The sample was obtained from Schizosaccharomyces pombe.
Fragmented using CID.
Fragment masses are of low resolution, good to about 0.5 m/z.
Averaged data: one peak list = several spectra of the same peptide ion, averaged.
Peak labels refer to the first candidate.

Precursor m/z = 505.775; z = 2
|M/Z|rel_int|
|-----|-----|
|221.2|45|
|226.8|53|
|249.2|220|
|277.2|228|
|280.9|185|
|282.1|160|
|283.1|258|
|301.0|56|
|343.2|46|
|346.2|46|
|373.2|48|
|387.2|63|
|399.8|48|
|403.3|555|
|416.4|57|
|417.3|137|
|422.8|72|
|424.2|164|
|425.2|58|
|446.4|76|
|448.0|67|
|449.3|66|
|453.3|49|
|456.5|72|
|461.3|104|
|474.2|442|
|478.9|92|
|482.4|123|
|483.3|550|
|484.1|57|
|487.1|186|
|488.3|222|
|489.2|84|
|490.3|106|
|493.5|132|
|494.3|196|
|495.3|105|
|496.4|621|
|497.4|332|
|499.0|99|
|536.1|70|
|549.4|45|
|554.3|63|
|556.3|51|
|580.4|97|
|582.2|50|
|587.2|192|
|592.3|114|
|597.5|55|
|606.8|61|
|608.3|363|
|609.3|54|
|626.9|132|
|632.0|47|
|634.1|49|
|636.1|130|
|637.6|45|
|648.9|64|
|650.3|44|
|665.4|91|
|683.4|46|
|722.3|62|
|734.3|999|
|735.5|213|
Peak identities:
mz,ion
346.2,y3 +GNR
403.3,y4 +G
474.2,y5 +A
587.2,y6 +I
734.3,y7 +F
277.2,b2 +IY
424.2,b3 +F
608.3,b5 +IA
665.4,b6 +G
722.3,b7 +G
249.2,a2
496.4,parent-H2O^2+
425.2,b3 13C
609.3,b5 13C
Proposed sequence: IYFIAGGNR (firm)
PTMs: none | Chemical formula: C47H71N13O12 | Theoretical neutral mass: 1009.5345 Da | Cleavages seen: 6 of 8 | Order taken from the database: I1-Y2, N8-R9